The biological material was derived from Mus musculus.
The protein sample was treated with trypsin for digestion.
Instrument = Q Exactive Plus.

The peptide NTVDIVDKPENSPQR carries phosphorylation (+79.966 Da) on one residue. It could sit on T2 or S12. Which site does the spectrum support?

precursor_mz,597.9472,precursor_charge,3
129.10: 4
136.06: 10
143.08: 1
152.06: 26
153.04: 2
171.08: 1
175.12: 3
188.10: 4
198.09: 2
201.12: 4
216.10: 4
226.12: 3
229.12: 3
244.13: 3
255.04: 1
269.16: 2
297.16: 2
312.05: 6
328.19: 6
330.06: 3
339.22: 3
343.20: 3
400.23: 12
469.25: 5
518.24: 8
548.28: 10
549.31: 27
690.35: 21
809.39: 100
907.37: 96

The location is S12: NTVDIVDKPENS[Phospho]PQR. A modification at S12 accounts for b2 at 216.10, y8(2+) at 518.24 and y7 at 907.37, whereas one at T2 does not.

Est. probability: 99%
Annotation: 175.12 (y1), 400.23 (y3), 907.37 (y7), 518.24 (y8(2+)), 216.10 (b2), 469.25 (y4-H3PO4), 809.39 (y7-H3PO4), 690.35 (y12-H3PO4(2+)), 198.09 (b2-H2O), 297.16 (b3-H2O), 188.10 (a2), 201.12 (internal-TV), 226.12 (internal-PQ), 229.12 (internal-DI), 244.13 (internal-DK), 328.19 (internal-VDI), 343.20 (internal-VDK)